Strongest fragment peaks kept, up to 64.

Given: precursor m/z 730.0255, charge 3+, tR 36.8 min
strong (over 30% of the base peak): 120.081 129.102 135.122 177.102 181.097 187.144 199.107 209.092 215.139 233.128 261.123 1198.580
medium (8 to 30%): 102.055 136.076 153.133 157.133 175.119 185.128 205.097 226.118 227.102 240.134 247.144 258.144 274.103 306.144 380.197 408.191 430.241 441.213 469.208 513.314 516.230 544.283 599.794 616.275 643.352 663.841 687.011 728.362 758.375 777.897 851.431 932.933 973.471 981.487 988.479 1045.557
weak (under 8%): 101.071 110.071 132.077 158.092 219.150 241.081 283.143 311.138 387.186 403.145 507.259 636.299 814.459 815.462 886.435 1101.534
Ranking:
* EPPYFVEKPQSQDVNPGTR 0.99
Precursor mass error: -2.3 ppm; Intensity explained: 65%; Backbone bonds with an ion: 15 of 18; Taxon: Mus musculus; Observed mass: 2187.055 Da
Interpreted peaks:
m/z 101.071: Q immonium
m/z 102.055: a1
m/z 120.081: F immonium
m/z 136.076: Y immonium
m/z 158.092: y1-NH3
m/z 175.119: y1
m/z 199.107: a2
m/z 209.092: b2-H2O
m/z 219.150: internal FV-CO
m/z 226.118: internal PQ
m/z 227.102: b2
m/z 233.128: internal PY-CO
m/z 240.134: internal EK-H2O
m/z 247.144: internal FV
m/z 258.144: internal EK
m/z 261.123: internal PY
m/z 283.143: internal YF-CO
m/z 306.144: b3-H2O
m/z 311.138: internal YF
m/z 408.191: internal PYF
m/z 430.241: y4
m/z 469.208: b4-H2O
m/z 507.259: internal PYFV
m/z 544.283: y5
m/z 599.794: y11^2+
m/z 616.275: b5-H2O
m/z 636.299: internal PYFVE
m/z 643.352: y6
m/z 663.841: y12^2+
m/z 687.011: y18^3+
m/z 728.362: y13^2+
m/z 758.375: y7
m/z 777.897: y14^2+
m/z 851.431: y15^2+
m/z 886.435: y8
m/z 973.471: y9
m/z 981.487: y17^2+
m/z 1101.534: y10
m/z 1198.580: y11

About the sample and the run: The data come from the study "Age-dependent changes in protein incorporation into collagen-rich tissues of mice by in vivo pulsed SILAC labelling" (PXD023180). Taxonomy: Mus musculus. Experimental condition: treatment: pulsed SILAC heavy lysine diet. The peptides result from digestion with trypsin. Acquired with HCD fragmentation.